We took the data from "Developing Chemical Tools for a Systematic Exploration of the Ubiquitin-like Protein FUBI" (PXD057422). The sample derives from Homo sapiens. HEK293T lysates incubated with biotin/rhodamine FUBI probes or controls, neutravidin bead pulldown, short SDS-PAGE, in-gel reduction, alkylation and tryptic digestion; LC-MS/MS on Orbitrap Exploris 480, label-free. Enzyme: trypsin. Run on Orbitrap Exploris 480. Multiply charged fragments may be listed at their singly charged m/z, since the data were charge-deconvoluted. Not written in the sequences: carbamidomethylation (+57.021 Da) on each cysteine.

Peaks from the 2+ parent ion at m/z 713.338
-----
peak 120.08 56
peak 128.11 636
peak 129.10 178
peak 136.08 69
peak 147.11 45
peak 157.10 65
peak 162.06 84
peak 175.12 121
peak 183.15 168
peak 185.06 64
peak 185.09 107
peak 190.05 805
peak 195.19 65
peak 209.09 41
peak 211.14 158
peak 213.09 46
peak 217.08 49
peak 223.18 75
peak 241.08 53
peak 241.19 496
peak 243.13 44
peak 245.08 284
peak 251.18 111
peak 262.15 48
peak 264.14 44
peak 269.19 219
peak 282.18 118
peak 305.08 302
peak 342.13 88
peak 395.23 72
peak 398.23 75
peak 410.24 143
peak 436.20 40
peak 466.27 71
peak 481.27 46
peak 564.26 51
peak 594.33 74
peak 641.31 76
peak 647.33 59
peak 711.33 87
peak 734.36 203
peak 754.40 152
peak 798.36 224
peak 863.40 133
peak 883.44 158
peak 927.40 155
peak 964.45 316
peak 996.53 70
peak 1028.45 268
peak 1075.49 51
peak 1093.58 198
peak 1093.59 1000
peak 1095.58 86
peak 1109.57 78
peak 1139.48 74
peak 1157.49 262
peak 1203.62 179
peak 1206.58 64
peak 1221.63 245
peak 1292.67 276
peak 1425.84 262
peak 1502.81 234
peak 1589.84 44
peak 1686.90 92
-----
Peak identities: 175.12 y1, 436.20 y3, 564.26 y4, 711.33 y5, 798.36 y6, 927.40 y7, 1028.45 y8, 1157.49 y9, 269.19 b2, 398.23 b3, 647.33 y5-64, 734.36 y6-64, 863.40 y7-64, 964.45 y8-64, 1139.48 y9-18, 1206.58 y10-64, 251.18 b2-18, 481.27 b4-18, 128.11 a1, 241.19 a2, 120.08 Imm-F
Peptide: (ac)-LLETESFQM(ox)NR - 70%; alternatively none of these - 30%
Neutral mass: 1424.661 Da